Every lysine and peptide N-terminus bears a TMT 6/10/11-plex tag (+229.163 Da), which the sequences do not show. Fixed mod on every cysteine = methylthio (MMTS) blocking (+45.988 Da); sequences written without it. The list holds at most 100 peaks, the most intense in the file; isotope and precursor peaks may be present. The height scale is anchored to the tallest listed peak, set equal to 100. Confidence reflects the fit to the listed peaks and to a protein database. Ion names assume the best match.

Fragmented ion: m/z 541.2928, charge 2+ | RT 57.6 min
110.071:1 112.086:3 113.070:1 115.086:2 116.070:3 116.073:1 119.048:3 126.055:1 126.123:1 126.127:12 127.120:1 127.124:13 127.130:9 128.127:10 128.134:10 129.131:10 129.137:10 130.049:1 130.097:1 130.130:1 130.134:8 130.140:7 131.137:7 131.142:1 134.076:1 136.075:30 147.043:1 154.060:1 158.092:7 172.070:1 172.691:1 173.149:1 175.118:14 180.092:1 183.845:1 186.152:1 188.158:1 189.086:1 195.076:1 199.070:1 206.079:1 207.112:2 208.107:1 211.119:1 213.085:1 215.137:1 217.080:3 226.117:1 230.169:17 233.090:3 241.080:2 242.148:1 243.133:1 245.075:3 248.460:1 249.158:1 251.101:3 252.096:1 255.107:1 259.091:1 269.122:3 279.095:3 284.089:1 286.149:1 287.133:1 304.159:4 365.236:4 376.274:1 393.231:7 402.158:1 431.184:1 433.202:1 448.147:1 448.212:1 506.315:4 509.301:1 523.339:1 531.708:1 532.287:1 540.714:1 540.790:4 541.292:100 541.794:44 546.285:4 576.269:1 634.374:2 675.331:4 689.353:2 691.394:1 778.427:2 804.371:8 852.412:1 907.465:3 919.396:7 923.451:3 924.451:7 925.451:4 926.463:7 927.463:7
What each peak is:
175.118	y1
304.159	y2
448.212	y4
576.269	y5
689.353	y6
393.231	b1
506.315	b2
634.374	b3
691.394	b4
778.427	b5
907.465	b6
158.092	y1-NH3
286.149	y2-H2O
287.133	y2-NH3
431.184	y4-NH3
365.236	a1
532.287	prec-H2O++
541.292	prec++
189.086	int. SE-CO
199.070	int. SE-H2O
217.080	int. SE
242.148	int. IQ
402.158	int. QGSE
112.086	imm R-NH3
136.075	imm Y
230.169	cleaved tag
126.123	tag reporter
126.127	tag reporter
127.120	tag reporter
127.124	tag reporter
127.130	tag reporter
128.127	tag reporter
128.134	tag reporter
129.131	tag reporter
129.137	tag reporter
130.130	tag reporter
130.134	tag reporter
130.140	tag reporter
131.137	tag reporter
131.142	tag reporter
541.794	prec++ isotope
Likeliest peptide: YIQGSER, secure, 99%
PTMs: only the fixed ones | Chemical formula: C44[13C]4H77N12[15N]O15 | Theoretical neutral mass: 1080.5767 Da | Precursor error: -5.2 ppm | Bond coverage: 6 of 6 | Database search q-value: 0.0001

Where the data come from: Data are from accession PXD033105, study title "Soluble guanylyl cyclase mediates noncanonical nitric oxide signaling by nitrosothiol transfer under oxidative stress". Species listed for the study: Mus musculus and Rattus norvegicus. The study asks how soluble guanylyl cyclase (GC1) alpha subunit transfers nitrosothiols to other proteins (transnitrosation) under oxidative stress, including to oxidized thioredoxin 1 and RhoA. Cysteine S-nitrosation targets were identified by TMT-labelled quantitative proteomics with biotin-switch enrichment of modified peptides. Digested with trypsin. The measurements were made on Q Exactive HF.